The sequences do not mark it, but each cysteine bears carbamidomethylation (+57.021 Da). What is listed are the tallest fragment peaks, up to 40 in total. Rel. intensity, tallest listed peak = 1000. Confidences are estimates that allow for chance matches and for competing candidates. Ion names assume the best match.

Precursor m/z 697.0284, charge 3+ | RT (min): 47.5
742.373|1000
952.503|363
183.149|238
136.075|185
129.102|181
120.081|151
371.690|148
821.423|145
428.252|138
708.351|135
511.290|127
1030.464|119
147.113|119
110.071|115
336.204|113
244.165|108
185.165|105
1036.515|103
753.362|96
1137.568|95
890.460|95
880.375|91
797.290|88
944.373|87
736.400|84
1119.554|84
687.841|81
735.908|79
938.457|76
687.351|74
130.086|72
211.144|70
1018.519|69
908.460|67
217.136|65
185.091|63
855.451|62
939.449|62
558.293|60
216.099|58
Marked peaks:
| m/z | ion |
|---|---|
| 147.113 | y1 |
| 558.293 | y5 |
| 742.373 | y7 |
| 371.690 | y7^2+ |
| 855.451 | y8 |
| 952.503 | y9 |
| 336.204 | b3 |
| 708.351 | b6 |
| 821.423 | b7 |
| 908.460 | b8 |
| 1036.515 | b9 |
| 1137.568 | b10 |
| 129.102 | y1-H2O |
| 130.086 | y1-NH3 |
| 890.460 | b8-H2O |
| 1018.519 | b9-H2O |
| 1119.554 | b10-H2O |
| 183.149 | PI-CO internal |
| 185.091 | PS internal |
| 211.144 | PI internal |
| 216.099 | SQ internal |
| 110.071 | immonium H |
Rank 1: VVHWGELSQTPIPSGPQEK
Estimated confidence: firm, 99%
Lower-ranked matches: none
Mass error: -0.3 ppm; Cleavages seen: 10 of 18; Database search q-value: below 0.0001; Protein: Coiled-coil domain-containing protein 97 (Ccdc97, Q9DBT3); Protein positions: 23-41; Protein's organism: Mus musculus; Neutral mass: 2088.063 Da; Order not fixed by the main ion series: V1-H3, W4-E6, P13-S14, G15-E18

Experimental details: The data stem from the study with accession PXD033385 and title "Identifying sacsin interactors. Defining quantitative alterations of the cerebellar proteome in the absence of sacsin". Species in the dataset: Homo sapiens and Mus musculus. The protease here was trypsin. Fragmentation was done with HCD.